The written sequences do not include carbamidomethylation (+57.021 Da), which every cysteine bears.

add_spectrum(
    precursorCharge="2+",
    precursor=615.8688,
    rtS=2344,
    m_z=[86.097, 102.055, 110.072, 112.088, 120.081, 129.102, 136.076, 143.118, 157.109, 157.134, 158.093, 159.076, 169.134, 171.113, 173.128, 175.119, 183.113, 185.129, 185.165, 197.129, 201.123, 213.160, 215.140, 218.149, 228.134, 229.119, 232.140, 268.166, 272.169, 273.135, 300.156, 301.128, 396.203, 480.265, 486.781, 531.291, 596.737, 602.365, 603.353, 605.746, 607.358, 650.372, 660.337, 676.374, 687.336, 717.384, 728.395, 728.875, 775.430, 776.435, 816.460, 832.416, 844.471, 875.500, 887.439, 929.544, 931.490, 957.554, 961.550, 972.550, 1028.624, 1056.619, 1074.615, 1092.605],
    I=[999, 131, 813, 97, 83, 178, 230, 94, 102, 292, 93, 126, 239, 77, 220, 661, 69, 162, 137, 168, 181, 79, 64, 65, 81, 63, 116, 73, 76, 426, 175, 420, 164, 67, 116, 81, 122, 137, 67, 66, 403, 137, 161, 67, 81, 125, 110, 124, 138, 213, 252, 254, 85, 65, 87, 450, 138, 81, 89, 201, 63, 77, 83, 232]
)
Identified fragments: 175.119 = y1, 961.550 = y9, 1074.615 = y10, 676.374 = b6, 844.471 = b8, 957.554 = b9, 1056.619 = b10, 157.109 = y1-18, 158.093 = y1-17, 1028.624 = a10, 607.358 = p-17^2, 86.097 = imm(L/I), 112.088 = imm(R-17), 120.081 = imm(F)
First choice: RIATSFPALVR (99%)
PTMs: none; Elemental formula: C56H95N17O14; Share of listed intensity explained: 26%; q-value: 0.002; From protein: ATP phosphoribosyltransferase (hisG, Q0RBH3); Position in protein: 113-123; Taxon: Frankia alni; Measured neutral mass: 1229.723 Da; Stretches of unproven order: A3-F6, P7-A8

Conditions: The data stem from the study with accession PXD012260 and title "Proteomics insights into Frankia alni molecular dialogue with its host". The sample was prepared from Frankia alni ACN14a. Sample conditions: strain: ACN14a. Digestion enzyme: trypsin. Instrument: Q Exactive.